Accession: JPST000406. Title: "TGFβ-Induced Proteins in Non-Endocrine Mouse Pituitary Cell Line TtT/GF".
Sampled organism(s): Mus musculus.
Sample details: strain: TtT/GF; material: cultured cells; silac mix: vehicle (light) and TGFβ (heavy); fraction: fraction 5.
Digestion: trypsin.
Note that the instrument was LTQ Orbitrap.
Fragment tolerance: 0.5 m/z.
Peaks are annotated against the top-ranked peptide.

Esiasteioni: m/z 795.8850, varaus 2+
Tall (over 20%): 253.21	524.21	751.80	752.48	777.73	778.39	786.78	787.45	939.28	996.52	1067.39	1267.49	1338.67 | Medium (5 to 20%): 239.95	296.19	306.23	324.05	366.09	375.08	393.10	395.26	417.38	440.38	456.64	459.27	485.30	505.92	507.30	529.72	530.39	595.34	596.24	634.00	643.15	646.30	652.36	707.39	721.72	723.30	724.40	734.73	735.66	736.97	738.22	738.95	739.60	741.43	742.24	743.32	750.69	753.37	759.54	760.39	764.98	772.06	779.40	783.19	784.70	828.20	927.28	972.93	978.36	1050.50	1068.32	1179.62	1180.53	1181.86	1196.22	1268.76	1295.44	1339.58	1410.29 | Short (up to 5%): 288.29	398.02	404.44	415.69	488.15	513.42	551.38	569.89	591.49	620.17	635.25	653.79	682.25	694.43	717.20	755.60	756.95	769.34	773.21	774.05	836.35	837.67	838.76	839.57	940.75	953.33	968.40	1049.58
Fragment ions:
| m/z | ion |
|---|---|
| 253.21 | b2 |
| 296.19 | y2 or a3 |
| 306.23 | b3-H2O |
| 324.05 | b3 |
| 393.10 | b4-H2O |
| 395.26 | y3 |
| 524.21 | y4 or b5 |
| 595.34 | y5 |
| 596.24 | y5 isotope |
| 652.36 | b6 |
| 694.43 | y6 |
| 783.19 | b7 |
| 786.78 | parent-H2O++ |
| 939.28 | y8 |
| 968.40 | a9 |
| 978.36 | b9-H2O |
| 996.52 | b9 |
| 1050.50 | b10-NH3 or y9-NH3 |
| 1067.39 | y9 or b10 |
| 1179.62 | b11-NH3 |
| 1180.53 | y10 |
| 1267.49 | y11 |
| 1295.44 | b12 |
| 1338.67 | y12 |
| 1339.58 | y12 isotope |
Likeliest peptide: DHASIQMNVAEVDR(+6.02), probability 99%
Elemental formula: C58[13C]6H105N21O24S; Theoretical neutral mass: 1589.7563 Da; Backbone bonds with an ion: 9 of 13; Residues the ladder does not order: D1-H2, I5-Q6, A10-E11, D13-R14